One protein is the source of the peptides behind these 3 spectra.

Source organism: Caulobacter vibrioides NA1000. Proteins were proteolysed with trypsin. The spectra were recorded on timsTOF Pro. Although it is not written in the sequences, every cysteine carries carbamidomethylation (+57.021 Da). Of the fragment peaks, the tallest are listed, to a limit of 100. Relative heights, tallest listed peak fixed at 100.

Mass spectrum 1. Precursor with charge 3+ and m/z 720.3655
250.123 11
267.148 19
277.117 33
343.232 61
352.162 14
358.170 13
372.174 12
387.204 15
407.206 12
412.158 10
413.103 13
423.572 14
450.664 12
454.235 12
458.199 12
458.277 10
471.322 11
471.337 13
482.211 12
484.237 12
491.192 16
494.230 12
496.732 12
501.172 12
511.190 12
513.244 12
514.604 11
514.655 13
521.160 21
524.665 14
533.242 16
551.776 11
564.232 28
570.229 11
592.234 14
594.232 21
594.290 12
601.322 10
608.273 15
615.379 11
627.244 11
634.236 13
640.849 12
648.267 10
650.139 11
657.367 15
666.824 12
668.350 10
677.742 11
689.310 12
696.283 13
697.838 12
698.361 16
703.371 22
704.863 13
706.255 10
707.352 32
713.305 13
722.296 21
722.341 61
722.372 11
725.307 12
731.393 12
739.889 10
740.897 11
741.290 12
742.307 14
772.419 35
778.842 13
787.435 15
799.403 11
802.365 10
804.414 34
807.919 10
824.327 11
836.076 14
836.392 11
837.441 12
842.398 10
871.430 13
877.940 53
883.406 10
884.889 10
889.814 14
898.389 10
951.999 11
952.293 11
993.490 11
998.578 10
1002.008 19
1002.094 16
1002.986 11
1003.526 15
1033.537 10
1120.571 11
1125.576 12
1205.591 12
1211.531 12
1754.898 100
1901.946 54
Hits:
1) GVTFFESETYLIEGDKPVK (prob. 0.99)
Matched peaks: 343.23 is y(3), 471.32 is y(4), 772.42 is y(7), 998.58 is y(9), 739.89 is y(13)++, 804.41 is y(14)++, 1754.90 is y(15), 877.94 is y(15)++, 1901.95 is y(16), 1002.01 is y(17)++, 993.49 is y(17)-NH3++, 387.20 is b(4)-H2O

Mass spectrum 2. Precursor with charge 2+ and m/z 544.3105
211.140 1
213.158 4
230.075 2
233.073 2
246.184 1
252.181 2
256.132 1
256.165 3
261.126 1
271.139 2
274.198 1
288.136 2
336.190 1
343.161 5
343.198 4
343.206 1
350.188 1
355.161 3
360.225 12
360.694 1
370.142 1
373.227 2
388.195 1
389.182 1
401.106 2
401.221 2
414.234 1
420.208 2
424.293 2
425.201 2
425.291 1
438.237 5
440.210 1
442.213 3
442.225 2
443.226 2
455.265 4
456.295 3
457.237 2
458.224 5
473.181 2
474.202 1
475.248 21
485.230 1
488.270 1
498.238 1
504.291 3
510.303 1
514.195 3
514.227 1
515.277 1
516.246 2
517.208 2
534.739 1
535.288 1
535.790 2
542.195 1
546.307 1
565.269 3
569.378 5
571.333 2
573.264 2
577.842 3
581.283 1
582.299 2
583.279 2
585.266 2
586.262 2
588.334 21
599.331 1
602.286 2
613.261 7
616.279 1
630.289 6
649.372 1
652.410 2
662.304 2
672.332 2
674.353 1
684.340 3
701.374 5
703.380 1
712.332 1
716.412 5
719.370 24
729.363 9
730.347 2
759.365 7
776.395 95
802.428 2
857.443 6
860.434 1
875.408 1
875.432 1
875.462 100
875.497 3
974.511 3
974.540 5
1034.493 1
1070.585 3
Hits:
1) LVVGMLDNVK (prob. 0.99)
Matched peaks: 246.18 is y(2), 360.23 is y(3), 475.25 is y(4), 588.33 is y(5), 719.37 is y(6), 776.40 is y(7), 875.46 is y(8), 438.24 is y(8)++, 974.54 is y(9), 213.16 is b(2), 343.20 is y(3)-NH3, 457.24 is y(4)-H2O, 458.22 is y(4)-NH3, 701.37 is y(6)-H2O, 759.37 is y(7)-NH3, 857.44 is y(8)-H2O, 535.79 is p-NH3++, 230.08 is int DN, 256.17 is int VVG, 288.14 is int VGM, 343.16 is int LDN, 401.22 is int VGML, 474.20 is int MLDN
Likely interfering peptide: QMIM[Oxidation]ILAPR/2 at m/z 544.80, with 343.21 is y(3), 456.30 is y(4), 569.38 is y(5), 716.41 is y(6)

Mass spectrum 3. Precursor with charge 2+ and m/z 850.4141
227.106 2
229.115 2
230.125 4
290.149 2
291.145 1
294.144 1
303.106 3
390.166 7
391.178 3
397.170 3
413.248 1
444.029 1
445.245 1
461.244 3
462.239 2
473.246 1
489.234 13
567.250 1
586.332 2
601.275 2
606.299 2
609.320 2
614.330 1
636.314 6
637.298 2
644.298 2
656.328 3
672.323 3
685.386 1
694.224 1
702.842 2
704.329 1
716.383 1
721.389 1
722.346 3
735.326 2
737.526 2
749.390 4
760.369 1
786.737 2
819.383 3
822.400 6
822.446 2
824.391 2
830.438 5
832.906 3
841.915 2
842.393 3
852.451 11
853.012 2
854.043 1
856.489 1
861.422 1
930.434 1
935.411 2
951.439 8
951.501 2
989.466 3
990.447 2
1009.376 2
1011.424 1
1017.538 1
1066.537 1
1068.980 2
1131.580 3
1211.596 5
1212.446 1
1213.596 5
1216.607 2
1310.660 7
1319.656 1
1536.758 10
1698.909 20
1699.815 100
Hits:
1) YPEVFIETSTKDDR (prob. 0.99)
Matched peaks: 290.15 is y(2), 822.40 is y(7), 951.44 is y(8), 1211.60 is y(10), 606.30 is y(10)++, 1310.66 is y(11), 1536.76 is y(13), 390.17 is b(3), 489.23 is b(4), 636.31 is b(5), 749.39 is b(6), 704.33 is y(6)-NH3, 760.37 is y(13)-NH3++, 461.24 is a(4), 721.39 is a(6), 841.92 is p-NH3++, 1699.82 is p

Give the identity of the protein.
Serine protease, peptidase family S9A (CCNA_03802, A0A0H3CD87).

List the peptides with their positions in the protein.
GVTFFESETYLIEGDKPVK (281-299), LVVGMLDNVK (373-382), YPEVFIETSTKDDR (649-662).

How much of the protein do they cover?
Out of 718 residues, 43; that is 6%.